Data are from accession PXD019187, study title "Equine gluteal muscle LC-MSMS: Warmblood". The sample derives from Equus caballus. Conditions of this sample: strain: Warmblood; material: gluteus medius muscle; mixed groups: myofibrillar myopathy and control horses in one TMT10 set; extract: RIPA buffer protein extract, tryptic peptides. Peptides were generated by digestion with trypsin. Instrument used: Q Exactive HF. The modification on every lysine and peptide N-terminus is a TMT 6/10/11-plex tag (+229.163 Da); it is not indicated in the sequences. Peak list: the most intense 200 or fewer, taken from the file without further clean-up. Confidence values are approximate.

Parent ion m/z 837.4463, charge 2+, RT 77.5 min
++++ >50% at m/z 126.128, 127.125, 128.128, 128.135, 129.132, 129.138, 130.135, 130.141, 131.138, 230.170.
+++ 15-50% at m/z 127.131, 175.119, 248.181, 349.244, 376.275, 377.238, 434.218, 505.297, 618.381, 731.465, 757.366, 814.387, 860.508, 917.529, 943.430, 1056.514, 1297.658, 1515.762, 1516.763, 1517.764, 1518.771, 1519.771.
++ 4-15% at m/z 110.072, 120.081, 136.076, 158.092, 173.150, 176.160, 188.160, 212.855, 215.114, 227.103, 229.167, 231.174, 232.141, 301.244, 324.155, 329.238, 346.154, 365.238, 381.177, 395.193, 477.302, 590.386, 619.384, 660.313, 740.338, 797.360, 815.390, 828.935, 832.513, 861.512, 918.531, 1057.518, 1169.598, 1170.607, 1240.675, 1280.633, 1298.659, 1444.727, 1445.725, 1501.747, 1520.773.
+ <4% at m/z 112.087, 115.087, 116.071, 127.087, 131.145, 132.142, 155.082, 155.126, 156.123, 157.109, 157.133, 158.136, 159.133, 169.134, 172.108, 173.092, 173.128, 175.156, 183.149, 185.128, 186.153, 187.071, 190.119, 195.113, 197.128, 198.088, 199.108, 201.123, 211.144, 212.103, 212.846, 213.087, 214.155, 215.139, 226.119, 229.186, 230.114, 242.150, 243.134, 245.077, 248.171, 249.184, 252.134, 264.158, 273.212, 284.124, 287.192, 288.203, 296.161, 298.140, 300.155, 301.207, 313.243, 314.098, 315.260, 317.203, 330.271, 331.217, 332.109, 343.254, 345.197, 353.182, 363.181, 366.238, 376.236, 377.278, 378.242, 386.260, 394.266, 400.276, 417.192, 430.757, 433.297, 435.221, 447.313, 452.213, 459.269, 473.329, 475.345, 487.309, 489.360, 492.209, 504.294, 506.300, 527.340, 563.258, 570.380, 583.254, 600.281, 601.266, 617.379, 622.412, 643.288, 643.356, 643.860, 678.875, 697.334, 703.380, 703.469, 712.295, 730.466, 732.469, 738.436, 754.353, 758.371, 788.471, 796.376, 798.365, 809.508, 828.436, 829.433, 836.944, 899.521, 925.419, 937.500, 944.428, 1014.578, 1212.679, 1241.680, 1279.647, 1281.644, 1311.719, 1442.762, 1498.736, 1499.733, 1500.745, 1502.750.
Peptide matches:
  FQLLEGPPEAMGR, probability 99%
PTMs: only the fixed ones | Formula: C72[13C]4H121N18[15N]O21S | Calculated monoisotopic mass: 1672.8810 Da | Explained intensity: 76% | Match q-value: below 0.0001 | Protein: Rab GDP dissociation inhibitor (GDI1, A0A3Q2HND7) | Residues: 183-195 | Organism: Equus caballus | Observed mass: 1672.878 Da
Interpreted peaks:
tag ion 230.17
reporter ion 128.14
reporter ion 130.14
reporter ion 129.14
reporter ion 127.13
reporter ion 130.14
reporter ion 128.13
reporter ion 131.14
reporter ion 126.13
reporter ion 129.13
y8 814.39
b2 505.30
reporter ion 127.13
b6 917.53
b3 618.38
b1 377.24
b5 860.51
b4 731.47
y4 434.22
y1 175.12
y10 1056.51
y9 943.43
y7 757.37
y12 1297.66
a1 349.24
y11 1169.60
y8+i 815.39
a3 590.39
a2 477.30
y7-17 740.34
F immonium 120.08
internal-PPE 324.16
b6+i 918.53
y8-17 797.36
y12-17 1280.63
tag ion+i 231.17
y10+i 1057.52
y2-17 215.11
y12+i 1298.66
b5+i 861.51
y1-17 158.09
internal-PE 227.10
a5 832.51
b9 1240.68
y11+i 1170.61
internal-PPEA 395.19
precursor-17(2+) 828.94
b3+i 619.38
y2 232.14
internal-EGPP 381.18
y6 660.31
y3-17 346.15
y3 363.18
internal-GP 155.08
y9-18 925.42
b2+i 506.30
R-17 immonium 112.09
b4+i 732.47
internal-PPEAMG 583.25
b10 1311.72
a4 703.47
y12-18 1279.65
internal-PEA 298.14
y4-17 417.19
internal-PE-28 199.11
y9+i 944.43
internal-GP-28 127.09
precursor-18(2+) 828.44
precursor-17(2+)+i 829.43
internal-EGP 284.12
reporter ion 131.15
b1+i 378.24
internal-PP 195.11
reporter ion+i 132.14
b9+i 1241.68
y7+i 758.37
y4+i 435.22
y5 563.26
internal-LEG 300.16
y6-17 643.29
internal-LE-28 215.14
y8-17+i 798.37
y12-17+i 1281.64
b6-18 899.52
internal-GPP 252.13
internal-QL-28 214.16
internal-EG 187.07
internal-QL 242.15
internal-LE 243.13
y1-18 157.11
b11 1442.76
y8-18 796.38
a9 1212.68
b7 1014.58